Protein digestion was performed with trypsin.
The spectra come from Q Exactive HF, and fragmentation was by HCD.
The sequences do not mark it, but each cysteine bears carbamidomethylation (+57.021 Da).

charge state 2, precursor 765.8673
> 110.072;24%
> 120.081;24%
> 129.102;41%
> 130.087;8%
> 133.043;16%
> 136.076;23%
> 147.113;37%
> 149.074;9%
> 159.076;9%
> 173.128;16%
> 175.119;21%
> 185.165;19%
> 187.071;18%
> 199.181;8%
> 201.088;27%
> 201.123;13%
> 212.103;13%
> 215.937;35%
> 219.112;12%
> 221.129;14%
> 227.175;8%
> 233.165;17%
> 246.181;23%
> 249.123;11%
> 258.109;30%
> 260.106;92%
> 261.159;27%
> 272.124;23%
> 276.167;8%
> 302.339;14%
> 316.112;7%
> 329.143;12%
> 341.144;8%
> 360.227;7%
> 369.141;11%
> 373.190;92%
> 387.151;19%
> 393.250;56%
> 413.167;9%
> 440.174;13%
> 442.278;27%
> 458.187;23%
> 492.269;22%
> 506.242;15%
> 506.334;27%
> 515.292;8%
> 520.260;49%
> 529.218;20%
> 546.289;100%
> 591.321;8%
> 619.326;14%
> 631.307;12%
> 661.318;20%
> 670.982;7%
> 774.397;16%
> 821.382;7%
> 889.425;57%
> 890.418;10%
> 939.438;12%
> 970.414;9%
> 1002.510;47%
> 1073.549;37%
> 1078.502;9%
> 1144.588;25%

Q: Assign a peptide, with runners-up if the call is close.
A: {"ADAEAAIDIDPNSTK": "firm, 99%"}

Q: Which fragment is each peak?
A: 546.289 -> y5; 889.425 -> y8; 1002.510 -> y9; 129.102 -> y1-H2O; 147.113 -> y1; 1073.549 -> y10; 258.109 -> b3; 1144.588 -> y11; 458.187 -> b5; 272.124 -> AEA internal; 661.318 -> y6; 387.151 -> b4; 187.071 -> b2; 774.397 -> y7; 440.174 -> b5-H2O; 369.141 -> b4-H2O; 159.076 -> a2; 130.087 -> y1-NH3; 316.112 -> DAE internal